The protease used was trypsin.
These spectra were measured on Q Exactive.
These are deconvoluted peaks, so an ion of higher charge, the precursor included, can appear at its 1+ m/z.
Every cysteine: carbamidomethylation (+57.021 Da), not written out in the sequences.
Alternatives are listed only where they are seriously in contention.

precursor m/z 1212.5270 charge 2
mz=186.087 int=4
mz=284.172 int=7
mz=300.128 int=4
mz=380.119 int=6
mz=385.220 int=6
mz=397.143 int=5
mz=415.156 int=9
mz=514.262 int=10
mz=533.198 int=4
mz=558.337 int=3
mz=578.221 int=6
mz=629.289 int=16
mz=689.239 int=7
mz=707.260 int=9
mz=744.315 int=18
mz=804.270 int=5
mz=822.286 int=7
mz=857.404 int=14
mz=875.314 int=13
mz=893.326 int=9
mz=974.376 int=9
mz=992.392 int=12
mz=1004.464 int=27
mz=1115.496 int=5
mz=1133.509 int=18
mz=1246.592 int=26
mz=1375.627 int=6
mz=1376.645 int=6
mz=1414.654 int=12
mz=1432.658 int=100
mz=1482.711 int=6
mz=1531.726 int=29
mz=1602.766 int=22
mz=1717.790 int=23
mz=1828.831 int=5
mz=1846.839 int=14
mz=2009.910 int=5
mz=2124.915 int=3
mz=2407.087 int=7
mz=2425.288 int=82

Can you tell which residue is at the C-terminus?
K = lysine.

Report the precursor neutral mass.
Multiplying (m/z − 1.00728) by 2 gives a neutral mass of 2423.039 Da.

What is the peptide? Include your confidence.
GGGQDYEDAVGELEFLDDETHK - firm, 99%

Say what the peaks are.
mz,ion
284.17,y2
385.22,y3
514.26,y4
629.29,y5
744.32,y6
857.40,y7
1004.46,y8
1133.51,y9
1246.59,y10
1375.63,y11
1432.66,y12
1531.73,y13
1602.77,y14
1717.79,y15
1846.84,y16
2009.91,y17
2124.92,y18
300.13,b4
415.16,b5
578.22,b6
707.26,b7
822.29,b8
893.33,b9
992.39,b10
1115.50,y9-H2O
1414.65,y12-H2O
1828.83,y16-H2O
397.14,b5-H2O
804.27,b8-H2O
875.31,b9-H2O
974.38,b10-H2O
186.09,int(GQ)

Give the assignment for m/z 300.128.
The peak at m/z 300.128 is b4: the first 4 residues (GGGQ), charge 1+.

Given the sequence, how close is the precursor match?
By calculation the m/z is 1212.5273, which means an error of -0.3 ppm.

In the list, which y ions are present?
y2, y3, y4, y5, y6, y7, y8, y9, y10, y11, y12, y13, y14, y15, y16, y17 and y18.